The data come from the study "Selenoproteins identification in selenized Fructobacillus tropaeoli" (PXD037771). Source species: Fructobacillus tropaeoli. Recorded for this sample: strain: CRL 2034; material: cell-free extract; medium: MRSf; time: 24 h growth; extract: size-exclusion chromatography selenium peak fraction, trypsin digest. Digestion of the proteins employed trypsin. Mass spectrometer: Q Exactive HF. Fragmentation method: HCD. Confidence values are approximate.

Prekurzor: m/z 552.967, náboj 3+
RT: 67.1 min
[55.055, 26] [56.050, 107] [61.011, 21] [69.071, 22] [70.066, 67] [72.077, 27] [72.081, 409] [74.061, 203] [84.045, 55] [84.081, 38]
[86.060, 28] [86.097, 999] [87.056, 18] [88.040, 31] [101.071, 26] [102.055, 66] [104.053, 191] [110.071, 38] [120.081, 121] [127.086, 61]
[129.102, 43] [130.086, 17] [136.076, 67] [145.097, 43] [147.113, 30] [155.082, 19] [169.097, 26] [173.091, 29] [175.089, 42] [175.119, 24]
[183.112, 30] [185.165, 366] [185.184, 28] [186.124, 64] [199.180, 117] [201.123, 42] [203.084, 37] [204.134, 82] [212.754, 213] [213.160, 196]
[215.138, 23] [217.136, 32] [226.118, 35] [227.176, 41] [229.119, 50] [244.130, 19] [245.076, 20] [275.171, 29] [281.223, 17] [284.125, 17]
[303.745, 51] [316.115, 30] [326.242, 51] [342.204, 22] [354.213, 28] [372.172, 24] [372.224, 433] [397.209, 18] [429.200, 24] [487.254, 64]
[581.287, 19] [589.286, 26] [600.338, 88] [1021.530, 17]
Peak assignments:
m/z 147.11: y1
m/z 74.06: y1^2
m/z 204.13: y2
m/z 275.17: y3
m/z 372.22: y4
m/z 487.25: y5
m/z 244.13: y5^2
m/z 600.34: y6
m/z 213.16: b2
m/z 326.24: b3
m/z 129.10: y1-H2O
m/z 130.09: y1-NH3
m/z 186.12: y2-H2O
m/z 354.21: y4-H2O
m/z 185.17: a2
m/z 145.10: internal-AT-CO
m/z 155.08: internal-AT-H2O
m/z 169.10: internal-PA
m/z 173.09: internal-AT
m/z 175.09: internal-AM-CO
m/z 199.18: internal-II-CO
m/z 201.12: internal-LD-CO
m/z 203.08: internal-AM
m/z 226.12: internal-PAG
m/z 227.18: internal-II
m/z 229.12: internal-LD
m/z 245.08: internal-DE
m/z 284.13: internal-DPA
m/z 316.12: internal-DEA
m/z 342.20: internal-ILD
m/z 397.21: internal-LDPA
m/z 429.20: internal-LDEA
m/z 70.07: imm(P)
m/z 72.08: imm(V)
m/z 84.05: imm(E-H2O)
m/z 84.08: imm(K-NH3)
m/z 86.10: imm(L/I)
m/z 88.04: imm(D)
m/z 102.06: imm(E)
m/z 104.05: imm(M)
Putative peptide: VIILDEATAMLDPAGK - 0.99
Matched intensity: 80%
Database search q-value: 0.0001
Neutral mass: 1655.879 Da
Order taken from the database: V1-I2, L4-M10